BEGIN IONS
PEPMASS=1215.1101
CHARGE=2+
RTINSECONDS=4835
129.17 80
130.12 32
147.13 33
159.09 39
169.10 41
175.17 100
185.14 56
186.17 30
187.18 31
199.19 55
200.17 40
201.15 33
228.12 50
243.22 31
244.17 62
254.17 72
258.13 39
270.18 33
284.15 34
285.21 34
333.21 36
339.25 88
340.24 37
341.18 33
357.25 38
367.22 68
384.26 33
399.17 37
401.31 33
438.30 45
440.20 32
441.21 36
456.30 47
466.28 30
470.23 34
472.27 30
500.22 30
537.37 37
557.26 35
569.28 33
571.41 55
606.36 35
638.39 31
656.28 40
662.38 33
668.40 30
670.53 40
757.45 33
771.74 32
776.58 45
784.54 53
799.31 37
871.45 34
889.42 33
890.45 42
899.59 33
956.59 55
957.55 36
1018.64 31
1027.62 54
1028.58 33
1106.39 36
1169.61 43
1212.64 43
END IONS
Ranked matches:
1. PVGIVANQPTQFAGC[+57.0215]LDINASEK, probability 0.90
Modified residues: carbamidomethylation on C15
Calculated mass: 2428.2057 Da
Error: -0.0 ppm
Matched intensity: 15%
Backbone bonds with an ion: 8 of 22
Residues whose order the peaks leave open: P1-G3, N7-A13, G14-C15, D17-E22
Peak annotations: {"254.17": "b3", "367.22": "b4", "776.58": "y7", "169.10": "a2", "537.37": "b6", "1106.39": "y10", "147.13": "y1", "889.42": "y8", "466.28": "b5"}

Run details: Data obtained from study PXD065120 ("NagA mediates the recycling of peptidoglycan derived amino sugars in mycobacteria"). The sample analysed here came from Mycolicibacterium smegmatis. Whole-cell proteomics of Mycobacterium smegmatis wild type and a nagA deletion mutant grown in 7H9 medium to mid-exponential phase. The study asks how loss of the GlcNAc-6-P deacetylase NagA changes cell wall related protein abundance. The sample: material: whole cells; medium: Middlebrook 7H9; time: mid-exponential phase (OD600 0.8); genotype: wild type. Cleaved with trypsin. Acquisition was done on Orbitrap Fusion. The fragment scans are low resolution (about ±0.5 m/z).